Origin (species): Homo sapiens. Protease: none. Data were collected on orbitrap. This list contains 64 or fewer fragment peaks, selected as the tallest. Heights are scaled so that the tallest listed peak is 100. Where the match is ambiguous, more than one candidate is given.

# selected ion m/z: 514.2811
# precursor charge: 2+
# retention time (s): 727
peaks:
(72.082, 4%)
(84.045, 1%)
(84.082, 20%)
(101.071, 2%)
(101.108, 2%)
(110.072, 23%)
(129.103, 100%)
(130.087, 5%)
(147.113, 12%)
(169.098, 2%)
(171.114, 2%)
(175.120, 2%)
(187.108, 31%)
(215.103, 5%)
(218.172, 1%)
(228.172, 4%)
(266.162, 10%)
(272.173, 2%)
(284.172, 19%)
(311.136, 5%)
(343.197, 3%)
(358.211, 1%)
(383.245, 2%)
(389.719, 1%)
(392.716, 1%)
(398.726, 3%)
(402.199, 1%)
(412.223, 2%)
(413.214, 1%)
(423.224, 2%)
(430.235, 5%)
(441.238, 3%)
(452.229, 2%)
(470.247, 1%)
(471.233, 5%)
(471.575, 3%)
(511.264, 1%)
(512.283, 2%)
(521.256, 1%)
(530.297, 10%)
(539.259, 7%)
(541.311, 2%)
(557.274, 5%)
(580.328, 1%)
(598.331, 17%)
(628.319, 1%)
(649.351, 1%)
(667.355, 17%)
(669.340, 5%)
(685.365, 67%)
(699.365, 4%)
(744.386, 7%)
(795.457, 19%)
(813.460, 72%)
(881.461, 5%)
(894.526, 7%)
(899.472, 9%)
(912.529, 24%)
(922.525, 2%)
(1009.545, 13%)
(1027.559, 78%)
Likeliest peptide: DVKSGSAVHK
Confidence: 99%
Not ruled out: n/a
PTMs: none
Elemental formula: C43H74N14O15
Calculated mass: 1026.5458 Da
Share of listed intensity explained: 85%
Species: Homo sapiens
Order not fixed by the main ion series: S6-A7
Annotated peaks:
V immonium: 72.082
K-NH3 immonium: 84.082
K immonium: 101.108
H immonium: 110.072
y1-H2O: 129.103
y1-NH3: 130.087
y1: 147.113
internal AV: 171.114
a2: 187.108
b2: 215.103
internal VK: 228.172
y2-H2O: 266.162
y2: 284.172
b3: 343.197
y3: 383.245
b4-H2O: 412.223
b4: 430.235
y5: 541.311
y6-H2O: 580.328
y6: 598.331
y7-H2O: 667.355
y7: 685.365
b8: 744.386
y8-H2O: 795.457
y8: 813.460
b9: 881.461
y9-H2O: 894.526
y9: 912.529
p: 1027.559